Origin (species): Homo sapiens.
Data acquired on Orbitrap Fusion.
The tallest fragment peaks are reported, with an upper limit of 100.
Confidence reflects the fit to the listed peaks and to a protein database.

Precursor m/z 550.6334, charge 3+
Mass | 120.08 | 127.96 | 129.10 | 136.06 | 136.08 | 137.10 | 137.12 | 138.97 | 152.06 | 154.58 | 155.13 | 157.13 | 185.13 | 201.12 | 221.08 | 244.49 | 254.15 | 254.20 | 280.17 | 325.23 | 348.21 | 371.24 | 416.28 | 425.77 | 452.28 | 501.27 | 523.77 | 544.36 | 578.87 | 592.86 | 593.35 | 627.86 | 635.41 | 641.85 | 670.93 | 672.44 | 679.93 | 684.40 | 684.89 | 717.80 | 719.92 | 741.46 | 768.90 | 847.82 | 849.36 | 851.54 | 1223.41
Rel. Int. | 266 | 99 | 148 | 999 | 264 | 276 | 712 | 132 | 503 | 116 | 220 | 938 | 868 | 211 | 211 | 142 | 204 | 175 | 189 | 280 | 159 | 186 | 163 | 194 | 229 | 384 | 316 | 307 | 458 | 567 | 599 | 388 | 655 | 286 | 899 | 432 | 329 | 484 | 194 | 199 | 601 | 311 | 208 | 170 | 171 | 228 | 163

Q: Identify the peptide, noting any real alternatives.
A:
  IAIS(+79.97)PLK(+8.01)S(+79.97)PNK(+8.01)AVK(+8.01), 99%

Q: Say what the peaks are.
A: 137.12 y1-18, 155.13 y1, 157.13 a2, 185.13 b2, 254.20 y2, 325.23 y3, 348.21 internal PNK(+8.01), 544.36 y10-98(2+), 593.35 y10(2+), 627.86 y11-98(2+), 672.44 y6, 684.40 y12-98(2+), 684.89 y12-98(2+) iso1, 719.92 y13-98(2+), 741.46 y7-98, 768.90 y13(2+)